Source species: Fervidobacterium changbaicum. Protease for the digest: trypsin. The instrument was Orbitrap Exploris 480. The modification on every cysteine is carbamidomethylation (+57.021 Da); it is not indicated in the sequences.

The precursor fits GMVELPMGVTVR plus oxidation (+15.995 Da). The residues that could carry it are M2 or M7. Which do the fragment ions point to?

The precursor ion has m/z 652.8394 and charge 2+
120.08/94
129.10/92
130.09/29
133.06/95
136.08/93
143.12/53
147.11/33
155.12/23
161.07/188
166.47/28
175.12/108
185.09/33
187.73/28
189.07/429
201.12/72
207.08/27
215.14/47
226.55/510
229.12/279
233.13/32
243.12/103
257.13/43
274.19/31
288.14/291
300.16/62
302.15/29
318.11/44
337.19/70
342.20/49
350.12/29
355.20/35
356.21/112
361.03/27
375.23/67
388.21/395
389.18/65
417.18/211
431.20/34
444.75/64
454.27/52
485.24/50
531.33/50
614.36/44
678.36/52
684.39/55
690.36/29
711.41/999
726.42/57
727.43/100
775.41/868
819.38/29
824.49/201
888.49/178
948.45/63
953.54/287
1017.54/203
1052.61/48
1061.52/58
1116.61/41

Judged by b2+ at 189.07, y7++ at 388.21 and y7+ at 775.41, the fit is to M7 and not to M2. The modification is located at M7, i.e. GMVELPM[+15.9949]GVTVR.

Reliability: 99%
Peak identities:
* 161.07 = a2+
* 175.12 = y1+
* 189.07 = b2+
* 201.12 = internal-VT
* 229.12 = internal-VE
* 274.19 = y2+
* 288.14 = b3+
* 342.20 = internal-VEL
* 375.23 = y3+
* 388.21 = y7++
* 389.18 = a4+
* 417.18 = b4+
* 444.75 = y8++
* 531.33 = y5+
* 614.36 = y6-CH4SO+
* 678.36 = y6+
* 711.41 = y7-CH4SO+
* 775.41 = y7+
* 824.49 = y8-CH4SO+
* 888.49 = y8+
* 953.54 = y9-CH4SO+
* 1017.54 = y9+
* 1052.61 = y10-CH4SO+
* 1116.61 = y10+